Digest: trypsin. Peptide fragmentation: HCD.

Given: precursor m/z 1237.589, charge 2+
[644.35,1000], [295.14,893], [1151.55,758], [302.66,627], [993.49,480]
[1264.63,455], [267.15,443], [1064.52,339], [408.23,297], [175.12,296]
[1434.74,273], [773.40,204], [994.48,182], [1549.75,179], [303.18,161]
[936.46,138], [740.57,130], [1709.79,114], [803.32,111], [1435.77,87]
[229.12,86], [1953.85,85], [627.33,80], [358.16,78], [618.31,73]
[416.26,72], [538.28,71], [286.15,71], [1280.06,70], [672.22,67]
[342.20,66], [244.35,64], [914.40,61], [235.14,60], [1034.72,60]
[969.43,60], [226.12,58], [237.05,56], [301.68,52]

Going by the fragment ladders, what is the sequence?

Taking the precursor at m/z 1237.589 with its charge of 2+, we get a neutral mass of 2473.163 Da.

In the y series, reading runs from the C-terminus and begins at water plus a proton (19.018):
y1 175.12: +156.10 = R
y2 303.18: +128.06 = Q
y3 416.26: +113.08 = L/I
y5 644.35: +228.09 = possibly M + P, or N + N (order not shown)
y6 773.40: +129.05 = E
y7 936.46: +163.06 = Y
y8 993.49: +57.03 = G
y9 1064.52: +71.03 = A
y10 1151.55: +87.03 = S
y11 1264.63: +113.08 = L/I
y13 1434.74: +170.11 = possibly A + V, or G + L/I (order not shown)
y14 1549.75: +115.01 = D
y15 1709.79: +160.04 = C(+57.02)
y17 1953.85: +244.06 = possibly D + E (order not shown)
The last y ion falls 520.32 short of MH+, which corresponds to a stretch of undetermined residues

From the N-terminus, the b series, with one proton (1.007) as its origin:
b2 295.14: +294.13 = possibly F + F
b3 408.23: +113.09 = L/I

The complement of y 1953.85 lies 113.10 from b 408.23: L/I

Together the steps give {294.13}LL{244.06}C[Carbamidomethyl]D{170.11}LSAGYE{228.09}LQR, with each open stretch written as its mass. Leu and Ile weigh the same, so both are written L.

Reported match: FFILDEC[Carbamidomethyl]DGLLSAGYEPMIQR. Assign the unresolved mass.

The gap of 294.13 is FF, calculated 294.137.
The gap of 244.06 is DE, calculated 244.070.
The gap of 170.11 is GL, calculated 170.106.
The gap of 228.09 is PM, calculated 228.093.
The whole peptide comes to 2473.166 Da, against 2473.163 measured.

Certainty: 99%
Marked peaks: 175.12: y1+, 229.12: int LD, 267.15: a2+, 286.15: y2-NH3+, 295.14: b2+, 303.18: y2+, 342.20: int ILD, 358.16: int LDE, 408.23: b3+, 416.26: y3+, 627.33: y5-NH3+, 644.35: y5+, 773.40: y6+, 936.46: y7+, 993.49: y8+, 1064.52: y9+, 1151.55: y10+, 1264.63: y11+, 1434.74: y13+, 1549.75: y14+, 1709.79: y15+, 1953.85: y17+